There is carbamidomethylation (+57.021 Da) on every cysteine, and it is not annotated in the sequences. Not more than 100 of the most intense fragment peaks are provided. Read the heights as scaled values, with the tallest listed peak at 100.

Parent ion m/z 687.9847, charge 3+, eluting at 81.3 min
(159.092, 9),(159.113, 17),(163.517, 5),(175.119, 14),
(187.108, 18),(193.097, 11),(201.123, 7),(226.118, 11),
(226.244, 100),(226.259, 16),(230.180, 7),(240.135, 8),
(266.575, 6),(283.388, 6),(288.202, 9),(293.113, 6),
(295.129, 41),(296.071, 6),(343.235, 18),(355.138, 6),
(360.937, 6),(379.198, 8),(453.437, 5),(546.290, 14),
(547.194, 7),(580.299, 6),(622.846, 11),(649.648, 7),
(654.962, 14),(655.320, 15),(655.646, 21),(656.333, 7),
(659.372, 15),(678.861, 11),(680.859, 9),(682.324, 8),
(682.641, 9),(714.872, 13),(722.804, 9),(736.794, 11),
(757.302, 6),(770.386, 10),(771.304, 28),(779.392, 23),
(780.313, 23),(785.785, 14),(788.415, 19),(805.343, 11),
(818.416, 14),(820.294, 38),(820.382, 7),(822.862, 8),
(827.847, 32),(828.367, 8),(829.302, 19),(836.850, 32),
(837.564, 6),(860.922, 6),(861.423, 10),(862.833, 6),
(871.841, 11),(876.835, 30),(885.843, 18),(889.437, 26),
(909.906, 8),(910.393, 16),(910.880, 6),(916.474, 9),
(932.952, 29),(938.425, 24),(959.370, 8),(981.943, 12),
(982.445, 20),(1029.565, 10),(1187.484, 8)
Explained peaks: [(175.119, "y1"), (288.202, "y2"), (546.290, "y4"), (659.372, "y5"), (788.415, "y6"), (916.474, "y7"), (1029.565, "y8"), (622.846, "y10^2+"), (909.906, "y14^2+"), (938.425, "y15^2+"), (981.943, "y16^2+"), (654.962, "y16^3+"), (187.108, "b2"), (714.872, "y12-H3PO4^2+"), (779.392, "y13-H3PO4^2+"), (860.922, "y14-H3PO4^2+"), (889.437, "y15-H3PO4^2+"), (932.952, "y16-H3PO4^2+"), (226.118, "b3-H2O"), (159.113, "a2"), (655.320, "precursor-H3PO4^3+"), (861.423, "y14-H3PO4^2+ isotope"), (982.445, "y16^2+ isotope")]
Candidate: VSGYES(+79.97)DSKLQEIEELR
Certainty: 95%
Other contenders: VSGYESDS(+79.97)KLQEIEELR 5%
The peaks do not settle the modification site.
Theoretical neutral mass: 2060.9303 Da | Precursor mass error: +0.9 ppm | Matched intensity: 32% | Bonds covered: 11 of 16 | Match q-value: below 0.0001 | Precursor neutral mass: 2060.932 Da | Residues whose order the peaks leave open: Y4-D7, S8-K9

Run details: The specimen is from Arabidopsis thaliana. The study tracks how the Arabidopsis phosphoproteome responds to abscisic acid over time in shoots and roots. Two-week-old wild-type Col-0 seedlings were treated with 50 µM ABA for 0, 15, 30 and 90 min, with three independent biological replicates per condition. Conditions of this sample: strain: Col-0; genotype: wild type; material: root; treatment: abscisic acid (ABA); dose: 50 µM; time: 0 min; extract: phosphopeptide enrichment (HAMMOC). The peptides result from digestion with trypsin. Data were collected with HCD fragmentation on Q Exactive.